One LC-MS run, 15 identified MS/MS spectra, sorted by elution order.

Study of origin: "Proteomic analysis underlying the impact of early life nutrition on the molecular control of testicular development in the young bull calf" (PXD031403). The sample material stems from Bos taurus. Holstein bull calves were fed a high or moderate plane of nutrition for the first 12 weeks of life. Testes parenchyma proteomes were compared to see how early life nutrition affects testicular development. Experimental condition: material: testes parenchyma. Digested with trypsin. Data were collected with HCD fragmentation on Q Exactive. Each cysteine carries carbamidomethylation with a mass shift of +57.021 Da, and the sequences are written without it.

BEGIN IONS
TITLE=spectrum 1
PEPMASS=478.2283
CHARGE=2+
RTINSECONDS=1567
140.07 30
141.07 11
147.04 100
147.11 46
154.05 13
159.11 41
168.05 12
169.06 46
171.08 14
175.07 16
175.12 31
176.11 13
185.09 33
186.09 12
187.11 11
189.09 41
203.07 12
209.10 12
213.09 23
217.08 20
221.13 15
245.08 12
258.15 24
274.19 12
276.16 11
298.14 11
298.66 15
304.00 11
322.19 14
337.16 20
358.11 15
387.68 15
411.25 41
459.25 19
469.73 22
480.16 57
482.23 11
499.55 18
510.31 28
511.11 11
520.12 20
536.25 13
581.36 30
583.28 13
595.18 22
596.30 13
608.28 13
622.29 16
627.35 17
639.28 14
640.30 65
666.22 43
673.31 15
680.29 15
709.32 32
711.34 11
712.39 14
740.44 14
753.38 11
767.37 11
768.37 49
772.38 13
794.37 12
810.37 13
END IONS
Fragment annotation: 175.12 (y1) | 482.23 (y4) | 583.28 (y5) | 640.30 (y6) | 753.38 (y7) | 203.07 (b2) | 622.29 (y6-H2O) | 298.14 (b3-H2O) | 175.07 (a2)
Leading candidate: DSLGTYSGR
Confidence in the match: high

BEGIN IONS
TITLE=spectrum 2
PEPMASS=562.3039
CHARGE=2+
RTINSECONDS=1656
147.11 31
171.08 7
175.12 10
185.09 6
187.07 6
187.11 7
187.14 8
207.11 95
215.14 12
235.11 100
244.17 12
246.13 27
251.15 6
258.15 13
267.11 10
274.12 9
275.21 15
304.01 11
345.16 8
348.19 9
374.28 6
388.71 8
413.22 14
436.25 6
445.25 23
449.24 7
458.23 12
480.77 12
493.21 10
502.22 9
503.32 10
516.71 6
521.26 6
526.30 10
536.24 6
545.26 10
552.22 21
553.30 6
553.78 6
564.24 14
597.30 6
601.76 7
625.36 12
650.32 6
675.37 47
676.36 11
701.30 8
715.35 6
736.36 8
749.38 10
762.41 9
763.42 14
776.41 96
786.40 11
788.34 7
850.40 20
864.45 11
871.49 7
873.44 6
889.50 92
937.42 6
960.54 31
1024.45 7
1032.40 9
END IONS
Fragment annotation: 147.11 (y1) | 275.21 (y2) | 374.28 (y3) | 503.32 (y4) | 675.37 (y6) | 776.41 (y7) | 388.71 (y7++) | 889.50 (y8) | 445.25 (y8++) | 960.54 (y9) | 480.77 (y9++) | 235.11 (b2) | 348.19 (b3) | 449.24 (b4) | 871.49 (y8-H2O) | 436.25 (y8-H2O++) | 207.11 (a2) | 553.30 (p-H2O++) | 553.78 (p-NH3++) | 187.14 (LT-CO internal) | 215.14 (LT internal)
Leading candidate: YALTGDEVKK
Confidence in the match: very high

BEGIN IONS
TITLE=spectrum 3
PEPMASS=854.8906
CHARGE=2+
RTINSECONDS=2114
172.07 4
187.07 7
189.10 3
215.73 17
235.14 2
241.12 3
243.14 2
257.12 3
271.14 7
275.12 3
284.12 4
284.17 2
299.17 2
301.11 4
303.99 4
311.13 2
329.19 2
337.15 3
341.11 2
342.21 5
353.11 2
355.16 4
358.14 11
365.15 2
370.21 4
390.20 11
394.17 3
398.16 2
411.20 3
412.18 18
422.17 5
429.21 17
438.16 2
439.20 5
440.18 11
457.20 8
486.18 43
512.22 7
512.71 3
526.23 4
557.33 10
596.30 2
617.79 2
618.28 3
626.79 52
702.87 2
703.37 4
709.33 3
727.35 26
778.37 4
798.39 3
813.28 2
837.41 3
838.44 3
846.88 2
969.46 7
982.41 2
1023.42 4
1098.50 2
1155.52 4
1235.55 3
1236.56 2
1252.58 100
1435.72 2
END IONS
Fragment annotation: 329.19 (y3) | 727.35 (y7) | 798.39 (y8) | 969.46 (y10) | 1098.50 (y11) | 1155.52 (y12) | 1252.58 (y13) | 626.79 (y13++) | 187.07 (b2) | 301.11 (b3) | 358.14 (b4) | 457.20 (b5) | 982.41 (b11) | 1235.55 (y13-NH3) | 617.79 (y13-H2O++) | 618.28 (y13-NH3++) | 341.11 (b4-NH3) | 439.20 (b5-H2O) | 440.18 (b5-NH3) | 429.21 (a5) | 172.07 (NG internal) | 271.14 (NGV internal) | 284.12 (PGE internal) | 398.16 (PGEN internal) | 526.23 (PGENGA internal)
Leading candidate: GENGVPGENGAPGPM[Oxidation]GPR
Confidence in the match: very high

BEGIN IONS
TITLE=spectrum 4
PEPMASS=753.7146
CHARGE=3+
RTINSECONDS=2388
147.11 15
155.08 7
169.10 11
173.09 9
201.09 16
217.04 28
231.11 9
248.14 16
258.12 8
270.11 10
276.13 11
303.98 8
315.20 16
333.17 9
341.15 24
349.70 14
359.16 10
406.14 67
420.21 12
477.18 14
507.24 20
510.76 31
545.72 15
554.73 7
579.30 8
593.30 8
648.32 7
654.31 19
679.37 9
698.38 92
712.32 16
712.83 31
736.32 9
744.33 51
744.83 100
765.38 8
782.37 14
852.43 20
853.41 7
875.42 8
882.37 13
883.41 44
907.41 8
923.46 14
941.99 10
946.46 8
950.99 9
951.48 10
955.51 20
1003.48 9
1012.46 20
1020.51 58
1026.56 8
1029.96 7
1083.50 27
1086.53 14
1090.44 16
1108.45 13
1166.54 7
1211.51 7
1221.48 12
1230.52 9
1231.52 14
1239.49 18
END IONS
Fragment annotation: 147.11 (y1) | 315.20 (y3) | 698.38 (y7) | 349.70 (y7++) | 955.51 (y10) | 1026.56 (y11) | 950.99 (y21++) | 201.09 (b2) | 359.16 (b4) | 907.41 (b10) | 941.99 (y21-H2O++) | 270.11 (b3-H2O) | 341.15 (b4-H2O) | 173.09 (a2)
Leading candidate: AESAPPPADAPASAAGTVPASQPAK
Confidence in the match: high
Probably co-isolated: QFM[Oxidation]AETQFSSGEK (2+, m/z 753.33): 276.13 (b2) | 333.17 (y3) | 420.21 (y4) | 507.24 (y5) | 654.31 (y6) | 782.37 (y7) | 883.41 (y8) | 1012.46 (y9) | 1083.50 (y10)

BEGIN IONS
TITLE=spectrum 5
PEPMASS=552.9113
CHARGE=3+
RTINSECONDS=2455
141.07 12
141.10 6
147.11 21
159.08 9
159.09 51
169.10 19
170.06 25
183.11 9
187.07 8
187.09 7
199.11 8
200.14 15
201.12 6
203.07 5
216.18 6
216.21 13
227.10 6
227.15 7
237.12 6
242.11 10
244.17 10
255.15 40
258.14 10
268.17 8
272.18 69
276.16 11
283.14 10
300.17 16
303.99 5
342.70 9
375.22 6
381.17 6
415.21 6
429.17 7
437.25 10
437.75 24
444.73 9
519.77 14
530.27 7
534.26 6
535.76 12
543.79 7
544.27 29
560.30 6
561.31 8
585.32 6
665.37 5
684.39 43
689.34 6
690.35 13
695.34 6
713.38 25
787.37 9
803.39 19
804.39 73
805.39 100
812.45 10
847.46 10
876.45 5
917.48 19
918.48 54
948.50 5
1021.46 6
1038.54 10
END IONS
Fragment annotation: 147.11 (y1) | 415.21 (y3) | 585.32 (y5) | 713.38 (y7) | 812.45 (y8) | 1038.54 (y10) | 519.77 (y10++) | 187.07 (b2) | 159.08 (a2)
Leading candidate: ADSDDDPEVGAGLHMK
Confidence in the match: high
Probably co-isolated: WLNENAVEK (2+, m/z 551.78): 276.16 (y2) | 300.17 (b2) | 375.22 (y3) | 560.30 (y5) | 689.34 (y6) | 803.39 (y7)

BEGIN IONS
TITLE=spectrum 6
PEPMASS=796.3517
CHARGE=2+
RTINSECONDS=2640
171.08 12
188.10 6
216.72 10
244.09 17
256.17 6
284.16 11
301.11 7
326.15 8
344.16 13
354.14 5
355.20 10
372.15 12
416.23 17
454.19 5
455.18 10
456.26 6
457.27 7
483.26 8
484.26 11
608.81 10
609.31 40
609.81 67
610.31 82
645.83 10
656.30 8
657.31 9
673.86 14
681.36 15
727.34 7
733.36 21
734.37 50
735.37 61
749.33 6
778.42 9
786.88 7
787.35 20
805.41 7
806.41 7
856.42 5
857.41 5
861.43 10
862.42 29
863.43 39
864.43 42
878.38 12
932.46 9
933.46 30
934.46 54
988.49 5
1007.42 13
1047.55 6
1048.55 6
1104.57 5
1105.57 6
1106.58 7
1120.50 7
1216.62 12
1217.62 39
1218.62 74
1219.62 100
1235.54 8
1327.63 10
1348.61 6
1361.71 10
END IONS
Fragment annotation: 749.33 (y7) | 878.38 (y8) | 1007.42 (y9) | 1120.50 (y10) | 1235.54 (y11) | 1348.61 (y12) | 244.09 (b2) | 454.19 (b4-H2O) | 455.18 (b4-NH3) | 787.35 (p-H2O++)
Leading candidate: QDLDLEEEEDAASK
Confidence in the match: high

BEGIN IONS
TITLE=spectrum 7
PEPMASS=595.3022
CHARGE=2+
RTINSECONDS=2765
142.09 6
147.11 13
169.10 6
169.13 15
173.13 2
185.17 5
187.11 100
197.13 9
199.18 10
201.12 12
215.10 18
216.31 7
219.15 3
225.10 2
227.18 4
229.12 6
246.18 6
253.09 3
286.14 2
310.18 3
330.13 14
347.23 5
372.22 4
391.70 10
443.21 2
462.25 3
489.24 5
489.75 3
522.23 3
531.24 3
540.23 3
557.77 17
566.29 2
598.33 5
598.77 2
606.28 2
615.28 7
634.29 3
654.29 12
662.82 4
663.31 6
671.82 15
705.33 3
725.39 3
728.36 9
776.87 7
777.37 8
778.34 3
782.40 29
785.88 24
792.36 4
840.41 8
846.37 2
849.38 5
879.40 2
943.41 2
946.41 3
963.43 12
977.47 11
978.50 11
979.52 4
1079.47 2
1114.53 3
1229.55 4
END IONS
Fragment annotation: 462.25 (y3) | 634.29 (y5) | 705.33 (y6) | 792.36 (y7) | 849.38 (y8) | 963.43 (y9) | 227.18 (b2) | 728.36 (b8) | 946.41 (y9-NH3) | 199.18 (a2)
Leading candidate: LLNGSAGDTWR
Confidence in the match: high

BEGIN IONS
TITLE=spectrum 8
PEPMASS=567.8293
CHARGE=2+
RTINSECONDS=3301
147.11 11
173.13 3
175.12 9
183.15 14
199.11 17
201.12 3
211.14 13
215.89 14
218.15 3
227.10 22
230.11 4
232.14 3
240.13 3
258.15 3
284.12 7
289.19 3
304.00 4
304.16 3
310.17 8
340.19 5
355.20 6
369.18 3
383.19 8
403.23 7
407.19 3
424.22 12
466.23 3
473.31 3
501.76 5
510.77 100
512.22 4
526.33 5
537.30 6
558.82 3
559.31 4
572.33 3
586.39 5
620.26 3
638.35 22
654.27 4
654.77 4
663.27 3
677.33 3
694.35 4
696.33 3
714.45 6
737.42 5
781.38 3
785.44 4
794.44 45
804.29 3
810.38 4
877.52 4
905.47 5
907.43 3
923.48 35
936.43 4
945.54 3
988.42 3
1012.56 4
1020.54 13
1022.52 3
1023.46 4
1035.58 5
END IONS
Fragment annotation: 147.11 (y1) | 218.15 (y2) | 289.19 (y3) | 473.31 (y5) | 586.39 (y6) | 714.45 (y7) | 877.52 (y8) | 1035.58 (y10) | 258.15 (b3) | 201.12 (y2-NH3) | 240.13 (b3-H2O) | 558.82 (p-H2O++)
Leading candidate: VGTYQLAIAAK
Confidence in the match: high
Probably co-isolated: LPEGVTINYK (2+, m/z 567.31): 211.14 (b2) | 310.17 (y2) | 340.19 (b3) | 424.22 (y3) | 537.30 (y4) | 638.35 (y5) | 737.42 (y6) | 794.44 (y7) | 923.48 (y8) | 1020.54 (y9)

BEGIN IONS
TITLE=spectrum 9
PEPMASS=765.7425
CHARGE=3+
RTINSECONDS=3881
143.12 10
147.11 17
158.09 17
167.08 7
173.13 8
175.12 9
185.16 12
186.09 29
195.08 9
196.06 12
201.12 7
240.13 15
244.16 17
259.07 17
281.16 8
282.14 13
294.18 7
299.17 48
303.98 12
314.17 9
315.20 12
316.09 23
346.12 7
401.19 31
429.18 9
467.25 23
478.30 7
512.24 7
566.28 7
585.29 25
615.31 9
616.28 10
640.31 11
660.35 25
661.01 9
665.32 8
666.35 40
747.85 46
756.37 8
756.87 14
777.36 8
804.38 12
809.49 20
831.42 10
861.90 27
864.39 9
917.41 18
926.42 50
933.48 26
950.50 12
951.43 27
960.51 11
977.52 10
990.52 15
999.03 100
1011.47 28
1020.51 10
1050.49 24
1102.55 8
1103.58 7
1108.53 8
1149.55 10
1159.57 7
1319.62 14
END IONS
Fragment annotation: 147.11 (y1) | 315.20 (y3) | 933.48 (y9) | 467.25 (y9++) | 1020.51 (y10) | 1319.62 (y13) | 950.50 (y19++) | 999.03 (y20++) | 666.35 (y20+++) | 186.09 (b2) | 299.17 (b3) | 201.12 (y2-NH3) | 990.52 (y20-NH3++) | 281.16 (b3-H2O) | 282.14 (b3-NH3) | 158.09 (a2) | 240.13 (APA internal) | 294.18 (PPV internal) | 478.30 (PPVLA internal)
Leading candidate: NALPPVLATVNGQSPPEHSAPAK
Confidence in the match: high
Probably co-isolated: EM[Oxidation]GIEDISEEVVSSHQSYSR (3+, m/z 766.68): 175.12 (y1) | 512.24 (y4) | 640.31 (y5) | 777.36 (y6) | 864.39 (y7) | 951.43 (y8) | 1050.49 (y9)

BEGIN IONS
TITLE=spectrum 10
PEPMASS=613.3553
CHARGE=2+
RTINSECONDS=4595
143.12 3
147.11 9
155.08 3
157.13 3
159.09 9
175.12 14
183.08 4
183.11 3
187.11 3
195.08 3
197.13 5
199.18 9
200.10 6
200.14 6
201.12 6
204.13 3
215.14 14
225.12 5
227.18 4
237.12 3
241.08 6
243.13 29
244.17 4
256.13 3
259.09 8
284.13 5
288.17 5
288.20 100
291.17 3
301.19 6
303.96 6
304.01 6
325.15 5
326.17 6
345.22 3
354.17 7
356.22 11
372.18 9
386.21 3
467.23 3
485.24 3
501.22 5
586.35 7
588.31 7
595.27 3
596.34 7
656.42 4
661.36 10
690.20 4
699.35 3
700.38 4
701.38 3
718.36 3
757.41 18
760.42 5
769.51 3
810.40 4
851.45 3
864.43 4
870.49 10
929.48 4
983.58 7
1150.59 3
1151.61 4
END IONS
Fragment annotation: 147.11 (y1) | 700.38 (y6) | 757.41 (y7) | 870.49 (y8) | 983.58 (y9) | 243.13 (b2) | 356.22 (b3) | 225.12 (b2-H2O) | 215.14 (a2) | 284.13 (GPE internal) | 326.17 (PEV internal)
Leading candidate: LELLGPEVEVK
Confidence in the match: very high

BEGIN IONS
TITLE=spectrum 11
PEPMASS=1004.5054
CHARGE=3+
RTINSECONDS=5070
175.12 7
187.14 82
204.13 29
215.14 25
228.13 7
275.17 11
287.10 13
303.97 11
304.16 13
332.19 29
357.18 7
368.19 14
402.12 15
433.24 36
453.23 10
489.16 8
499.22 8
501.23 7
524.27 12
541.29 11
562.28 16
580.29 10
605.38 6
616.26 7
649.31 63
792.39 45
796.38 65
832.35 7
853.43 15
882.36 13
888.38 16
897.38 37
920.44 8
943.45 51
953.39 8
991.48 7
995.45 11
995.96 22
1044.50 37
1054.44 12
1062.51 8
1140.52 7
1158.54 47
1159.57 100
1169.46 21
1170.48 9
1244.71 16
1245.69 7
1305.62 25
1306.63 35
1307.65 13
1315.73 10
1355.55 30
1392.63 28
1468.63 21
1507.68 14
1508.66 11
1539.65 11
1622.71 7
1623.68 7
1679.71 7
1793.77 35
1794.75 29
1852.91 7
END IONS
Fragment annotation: 175.12 (y1) | 304.16 (y2) | 792.39 (y6) | 920.44 (y7) | 991.48 (y8) | 1062.51 (y9) | 1159.57 (y10) | 580.29 (y10++) | 1306.63 (y11) | 605.38 (b5) | 1244.71 (b11) | 1315.73 (b12) | 853.43 (b15++) | 1852.91 (b16) | 1044.50 (y9-H2O) | 1679.71 (y14-NH3) | 368.19 (PAAQ internal)
Leading candidate: LLIQHPLDSQVAM[Oxidation]NEFPAAQPLYDER
Confidence in the match: high

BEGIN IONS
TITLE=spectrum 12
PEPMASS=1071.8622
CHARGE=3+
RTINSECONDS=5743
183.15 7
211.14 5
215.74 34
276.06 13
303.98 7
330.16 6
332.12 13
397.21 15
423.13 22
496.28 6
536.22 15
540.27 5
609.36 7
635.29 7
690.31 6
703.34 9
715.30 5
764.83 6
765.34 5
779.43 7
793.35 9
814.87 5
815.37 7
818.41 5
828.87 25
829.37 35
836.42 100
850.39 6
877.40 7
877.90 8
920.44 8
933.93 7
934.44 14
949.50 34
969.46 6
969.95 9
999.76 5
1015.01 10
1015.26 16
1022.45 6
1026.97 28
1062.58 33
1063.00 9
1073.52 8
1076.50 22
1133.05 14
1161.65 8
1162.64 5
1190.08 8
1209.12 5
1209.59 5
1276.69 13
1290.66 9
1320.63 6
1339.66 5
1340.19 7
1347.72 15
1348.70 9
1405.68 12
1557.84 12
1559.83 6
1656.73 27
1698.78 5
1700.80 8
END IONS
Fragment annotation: 540.27 (y4) | 836.42 (y8) | 949.50 (y9) | 1062.58 (y10) | 1161.65 (y11) | 1276.69 (y12) | 1347.72 (y13) | 1557.84 (y15) | 779.43 (y15++) | 1339.66 (y26++) | 276.06 (b2) | 423.13 (b3) | 536.22 (b4) | 635.29 (b5) | 715.30 (b12++) | 764.83 (b13++) | 793.35 (b14++) | 1656.73 (b15) | 828.87 (b15++) | 877.40 (b16++) | 933.93 (b17++) | 969.46 (b18++) | 1026.97 (b19++) | 1076.50 (b20++) | 1133.05 (b21++) | 818.41 (y8-H2O) | 183.15 (PI-CO internal) | 211.14 (PI internal) | 397.21 (PIAD internal) | 496.28 (PIADV internal) | 609.36 (PIADVI internal) | 829.37 (b15++ iso1) | 877.90 (b16++ iso1) | 969.95 (b18++ iso1)
Leading candidate: DCFIVYQGHHGDVGAPIADVILPGAAYTEK
Confidence in the match: very high

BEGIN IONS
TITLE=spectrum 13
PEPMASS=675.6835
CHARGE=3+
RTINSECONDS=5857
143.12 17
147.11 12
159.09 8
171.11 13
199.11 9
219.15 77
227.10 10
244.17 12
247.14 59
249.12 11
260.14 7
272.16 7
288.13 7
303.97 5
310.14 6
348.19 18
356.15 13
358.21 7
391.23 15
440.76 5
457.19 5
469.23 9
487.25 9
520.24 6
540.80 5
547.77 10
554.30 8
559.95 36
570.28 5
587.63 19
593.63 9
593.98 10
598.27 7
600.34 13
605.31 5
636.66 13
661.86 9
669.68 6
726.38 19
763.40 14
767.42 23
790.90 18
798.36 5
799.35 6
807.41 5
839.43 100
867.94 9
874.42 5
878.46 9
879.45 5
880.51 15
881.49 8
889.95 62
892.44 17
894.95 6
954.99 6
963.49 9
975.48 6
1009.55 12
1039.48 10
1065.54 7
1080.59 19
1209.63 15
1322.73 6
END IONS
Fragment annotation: 147.11 (y1) | 391.23 (y3) | 554.30 (y4) | 767.42 (y6) | 880.51 (y7) | 440.76 (y7++) | 1009.55 (y8) | 1080.59 (y9) | 540.80 (y9++) | 1209.63 (y10) | 661.86 (y11++) | 726.38 (y12++) | 790.90 (y13++) | 839.43 (y14++) | 559.95 (y14+++) | 889.95 (y15++) | 593.63 (y15+++) | 963.49 (y16++) | 247.14 (b2) | 348.19 (b3) | 219.15 (a2) | 669.68 (p-H2O+++) | 199.11 (TP internal) | 227.10 (PE internal) | 249.12 (FT internal) | 356.15 (PEE internal) | 457.19 (TPEE internal) | 598.27 (PEELE internal)
Leading candidate: VFTPEELEAEIGRYPFK
Confidence in the match: very high
Probably co-isolated: GITWGEETLM[Oxidation]EYLENPK (3+, m/z 675.99): 171.11 (b2) | 244.17 (y2) | 272.16 (b3) | 358.21 (y3) | 487.25 (y4) | 600.34 (y5) | 763.40 (y6) | 892.44 (y7) | 1039.48 (y8)

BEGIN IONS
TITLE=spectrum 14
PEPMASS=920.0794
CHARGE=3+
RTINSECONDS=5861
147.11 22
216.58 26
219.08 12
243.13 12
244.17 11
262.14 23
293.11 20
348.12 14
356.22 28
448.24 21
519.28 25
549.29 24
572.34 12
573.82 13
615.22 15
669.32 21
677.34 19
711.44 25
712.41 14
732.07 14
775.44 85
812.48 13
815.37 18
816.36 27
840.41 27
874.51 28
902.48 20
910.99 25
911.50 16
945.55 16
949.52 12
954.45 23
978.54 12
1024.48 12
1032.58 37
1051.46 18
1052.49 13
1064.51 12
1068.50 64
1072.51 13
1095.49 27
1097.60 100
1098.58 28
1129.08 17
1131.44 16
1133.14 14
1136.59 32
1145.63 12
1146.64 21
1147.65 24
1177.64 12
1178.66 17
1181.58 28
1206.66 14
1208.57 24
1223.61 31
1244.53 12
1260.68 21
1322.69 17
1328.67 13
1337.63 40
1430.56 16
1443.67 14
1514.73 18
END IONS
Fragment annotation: 147.11 (y1) | 262.14 (y2) | 448.24 (y4) | 549.29 (y5) | 677.34 (y6) | 840.41 (y7) | 954.45 (y8) | 1068.50 (y9) | 1181.58 (y10) | 1328.67 (y11) | 1443.67 (y12) | 1514.73 (y13) | 1072.51 (y19++) | 615.22 (b5) | 1131.44 (b10) | 1244.53 (b11) | 1430.56 (b13) | 1051.46 (y9-NH3)
Leading candidate: FGSYCPTTCGIADFLNNYQTSVDK
Confidence in the match: very high

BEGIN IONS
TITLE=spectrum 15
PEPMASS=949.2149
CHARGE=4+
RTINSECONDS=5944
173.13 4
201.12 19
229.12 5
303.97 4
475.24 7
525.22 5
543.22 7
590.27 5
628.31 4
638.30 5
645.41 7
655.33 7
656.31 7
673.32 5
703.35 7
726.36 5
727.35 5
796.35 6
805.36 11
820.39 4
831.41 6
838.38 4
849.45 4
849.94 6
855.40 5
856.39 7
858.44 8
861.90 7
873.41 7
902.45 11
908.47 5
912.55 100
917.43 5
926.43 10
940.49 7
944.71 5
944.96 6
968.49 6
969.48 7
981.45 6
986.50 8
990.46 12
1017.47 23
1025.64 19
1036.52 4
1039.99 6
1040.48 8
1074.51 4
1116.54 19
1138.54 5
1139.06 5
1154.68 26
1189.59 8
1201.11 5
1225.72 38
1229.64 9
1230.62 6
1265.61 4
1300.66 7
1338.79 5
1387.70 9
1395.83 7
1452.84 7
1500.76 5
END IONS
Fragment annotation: 475.24 (y3) | 590.27 (y4) | 703.35 (y5) | 831.41 (y6) | 902.45 (y7) | 1017.47 (y8) | 1116.54 (y9) | 1229.64 (y10) | 1300.66 (y11) | 1387.70 (y12) | 1500.76 (y13) | 858.44 (y15++) | 1036.52 (y18++) | 1201.11 (y21++) | 1265.61 (y22++) | 229.12 (b2) | 805.36 (b14++) | 861.90 (b15++) | 926.43 (b16++) | 990.46 (b17++) | 1039.99 (b18++) | 849.94 (y15-NH3++) | 796.35 (b14-H2O++) | 917.43 (b16-H2O++) | 981.45 (b17-H2O++) | 1074.51 (b19-H2O++) | 1138.54 (b20-H2O++) | 201.12 (a2) | 944.71 (p-H2O++++) | 944.96 (p-NH3++++)
Leading candidate: EVAETSM[Oxidation]HHLLETDIEQVSQLSALVDAQLDYHR
Confidence in the match: very high
Probably co-isolated: SIMNGGLAEIPGLSINLAK (2+, m/z 949.53): 873.41 (b9) | 912.55 (y9) | 986.50 (b10) | 1025.64 (y10) | 1154.68 (y11) | 1225.72 (y12) | 1395.83 (y14) | 1452.84 (y15)